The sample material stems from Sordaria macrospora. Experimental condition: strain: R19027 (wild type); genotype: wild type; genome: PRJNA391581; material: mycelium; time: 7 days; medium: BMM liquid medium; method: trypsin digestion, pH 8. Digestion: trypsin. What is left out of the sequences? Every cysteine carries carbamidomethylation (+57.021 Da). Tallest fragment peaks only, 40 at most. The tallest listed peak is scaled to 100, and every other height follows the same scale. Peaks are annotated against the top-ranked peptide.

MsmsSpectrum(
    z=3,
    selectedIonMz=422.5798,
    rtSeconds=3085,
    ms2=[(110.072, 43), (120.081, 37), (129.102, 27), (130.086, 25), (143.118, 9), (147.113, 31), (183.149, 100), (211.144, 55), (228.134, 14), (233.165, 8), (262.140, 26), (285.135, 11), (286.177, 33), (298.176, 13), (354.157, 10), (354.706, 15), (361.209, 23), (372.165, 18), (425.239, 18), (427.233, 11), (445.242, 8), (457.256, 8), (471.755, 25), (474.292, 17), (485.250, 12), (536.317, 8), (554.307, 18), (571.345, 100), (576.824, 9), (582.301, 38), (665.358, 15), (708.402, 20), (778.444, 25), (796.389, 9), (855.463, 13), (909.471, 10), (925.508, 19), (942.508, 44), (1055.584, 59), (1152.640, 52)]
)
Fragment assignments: 147.113 y1, 262.140 y2, 361.209 y3, 474.292 y4, 571.345 y5, 286.177 y5^2, 708.402 y6, 354.706 y6^2, 855.463 y7, 942.508 y8, 471.755 y8^2, 1055.584 y9, 1152.640 y10, 576.824 y10^2, 211.144 b2, 129.102 y1-18, 130.086 y1-17, 183.149 a2, 285.135 int. FH, 298.176 int. PLS, 354.157 int. SFH-18, 372.165 int. SFH, 425.239 int. PLVD, 445.242 int. PLSF, 485.250 int. LSFH, 582.301 int. PLSFH, 110.072 H immonium, 120.081 F immonium
Call: LPLSFHPLVDK
Chance of being right: 99%
Next best: n/a
Molecular formula: C61H96N14O15; Mass error: -0.3 ppm; Intensity explained: 85%; Bonds covered: 10 of 10; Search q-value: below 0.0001; From protein: Amine oxidase domain-containing protein (SMACR_02745, A0A8S8ZZT3); Residues: 421-431; Protein's organism: Sordaria macrospora; Observed mass: 1264.718 Da
Another precursor seems to contribute: LGGLFLENFKK, charge 3, m/z 422.58; its peaks: 228.134 b3, 536.317 y4, 665.358 y5, 778.444 y6, 925.508 y7